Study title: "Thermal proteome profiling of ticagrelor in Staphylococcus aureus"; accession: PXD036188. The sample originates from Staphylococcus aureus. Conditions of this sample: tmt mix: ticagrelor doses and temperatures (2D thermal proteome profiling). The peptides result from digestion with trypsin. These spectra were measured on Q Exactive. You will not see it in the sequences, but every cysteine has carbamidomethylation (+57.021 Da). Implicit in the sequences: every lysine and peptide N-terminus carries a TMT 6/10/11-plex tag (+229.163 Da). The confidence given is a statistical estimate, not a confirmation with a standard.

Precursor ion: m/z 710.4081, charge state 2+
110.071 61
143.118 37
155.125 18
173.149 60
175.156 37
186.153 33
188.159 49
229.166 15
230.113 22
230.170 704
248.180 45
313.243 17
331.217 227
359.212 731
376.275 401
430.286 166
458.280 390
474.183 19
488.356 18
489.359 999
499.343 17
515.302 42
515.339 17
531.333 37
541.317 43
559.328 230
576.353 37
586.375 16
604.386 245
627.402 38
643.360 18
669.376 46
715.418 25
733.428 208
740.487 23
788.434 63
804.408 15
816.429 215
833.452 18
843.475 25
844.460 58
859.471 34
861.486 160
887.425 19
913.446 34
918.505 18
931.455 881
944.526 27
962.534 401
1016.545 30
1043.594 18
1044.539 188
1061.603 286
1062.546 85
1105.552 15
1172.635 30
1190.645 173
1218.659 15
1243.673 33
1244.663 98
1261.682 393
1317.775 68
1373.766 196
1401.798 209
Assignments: 376.275 y1; 489.359 y2; 604.386 y3; 733.428 y4; 861.486 y5; 962.534 y6; 1061.603 y7; 359.212 b1; 458.280 b2; 559.328 b3; 816.429 b5; 931.455 b6; 1044.539 b7; 586.375 y3-H2O; 715.418 y4-H2O; 843.475 y5-H2O; 844.460 y5-NH3; 944.526 y6-H2O; 1043.594 y7-H2O; 541.317 b3-H2O; 669.376 b4-H2O; 913.446 b6-H2O; 331.217 a1; 430.286 a2; 531.333 a3; 788.434 a5; 1016.545 a7; 230.113 internal TQ; 474.183 internal TQED; 230.170 cleaved tag
Candidate: EVTQEDLK [99%]
Chemical formula: C56[13C]8H108N12[15N]2O21 | Precursor error: -0.4 ppm | Matched intensity: 78% | Backbone bonds with an ion: 7 of 7 | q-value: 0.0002 | From protein: Alkyl hydroperoxide reductase C (ahpC, P0A0B5) | Residues: 25-32 | Species: Staphylococcus aureus | Measured neutral mass: 1418.802 Da